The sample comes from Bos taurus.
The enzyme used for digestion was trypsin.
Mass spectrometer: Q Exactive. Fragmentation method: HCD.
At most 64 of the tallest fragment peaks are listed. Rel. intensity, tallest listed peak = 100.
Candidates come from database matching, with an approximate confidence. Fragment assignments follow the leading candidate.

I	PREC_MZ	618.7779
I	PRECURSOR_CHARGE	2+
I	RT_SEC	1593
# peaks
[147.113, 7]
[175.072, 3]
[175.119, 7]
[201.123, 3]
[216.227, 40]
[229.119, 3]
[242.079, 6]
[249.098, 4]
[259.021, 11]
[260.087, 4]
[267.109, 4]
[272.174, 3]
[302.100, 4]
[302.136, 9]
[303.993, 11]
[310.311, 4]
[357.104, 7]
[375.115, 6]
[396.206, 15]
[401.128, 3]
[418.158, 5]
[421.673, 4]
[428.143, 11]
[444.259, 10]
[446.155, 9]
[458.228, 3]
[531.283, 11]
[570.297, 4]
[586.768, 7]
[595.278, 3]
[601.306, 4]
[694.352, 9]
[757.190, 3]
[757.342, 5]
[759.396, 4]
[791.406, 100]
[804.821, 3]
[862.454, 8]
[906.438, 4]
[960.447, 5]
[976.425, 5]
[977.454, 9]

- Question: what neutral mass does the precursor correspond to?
  1235.541 Da, calculated as (m/z − 1.00728) × 2.

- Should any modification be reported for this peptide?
  Nope.

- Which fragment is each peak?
  175.119 y1, 444.259 y4, 531.283 y5, 694.352 y6, 791.406 y7, 396.206 y7++, 862.454 y8, 977.454 y9, 260.087 b3, 375.115 b4, 446.155 b5, 960.447 y9-NH3, 242.079 b3-H2O, 357.104 b4-H2O, 428.143 b5-H2O, 418.158 a5, 302.100 internal-DDA

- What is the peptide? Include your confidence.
  #1 GSDDAPYSPTAR (prob. 99%)

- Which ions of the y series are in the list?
  y1, y4, y5, y6, y7, y8 and y9.

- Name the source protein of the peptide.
  GRC5 (PHF2, A0AAA9SP28), residues 923 to 934.

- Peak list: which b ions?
  b3, b4 and b5.

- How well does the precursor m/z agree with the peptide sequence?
  Theoretical m/z 618.7782; mass error -0.5 ppm.